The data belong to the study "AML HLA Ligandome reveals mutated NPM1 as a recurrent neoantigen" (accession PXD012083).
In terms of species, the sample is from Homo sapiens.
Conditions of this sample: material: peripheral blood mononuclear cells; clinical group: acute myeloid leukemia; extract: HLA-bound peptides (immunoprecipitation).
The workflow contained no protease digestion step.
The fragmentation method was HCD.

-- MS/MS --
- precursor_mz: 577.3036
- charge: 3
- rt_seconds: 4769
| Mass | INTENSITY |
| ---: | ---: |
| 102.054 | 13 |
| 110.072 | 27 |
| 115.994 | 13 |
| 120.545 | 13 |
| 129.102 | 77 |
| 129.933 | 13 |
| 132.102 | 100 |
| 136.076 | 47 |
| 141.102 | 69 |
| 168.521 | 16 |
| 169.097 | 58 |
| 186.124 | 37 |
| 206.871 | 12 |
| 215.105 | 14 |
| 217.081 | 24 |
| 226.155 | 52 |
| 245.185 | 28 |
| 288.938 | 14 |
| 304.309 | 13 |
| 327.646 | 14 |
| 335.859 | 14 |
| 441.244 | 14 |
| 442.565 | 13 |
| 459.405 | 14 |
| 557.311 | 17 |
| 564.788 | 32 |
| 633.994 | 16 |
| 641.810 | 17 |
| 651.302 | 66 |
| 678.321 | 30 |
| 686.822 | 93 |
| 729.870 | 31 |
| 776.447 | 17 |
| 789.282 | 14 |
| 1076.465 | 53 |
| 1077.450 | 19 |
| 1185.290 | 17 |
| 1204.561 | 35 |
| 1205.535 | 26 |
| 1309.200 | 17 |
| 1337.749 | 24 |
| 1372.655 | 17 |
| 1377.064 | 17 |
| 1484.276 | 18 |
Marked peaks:
132.102  y1
245.185  y2
169.097  b2
441.244  b5
564.788  b11^2
686.822  b13^2
141.102  a2
102.054  Imm-E
Sequence: APKGSSKQQSEEDLLL (0.90)
Modifications: none
Calculated mass: 1728.8894 Da
Backbone bonds with an ion: 6 of 15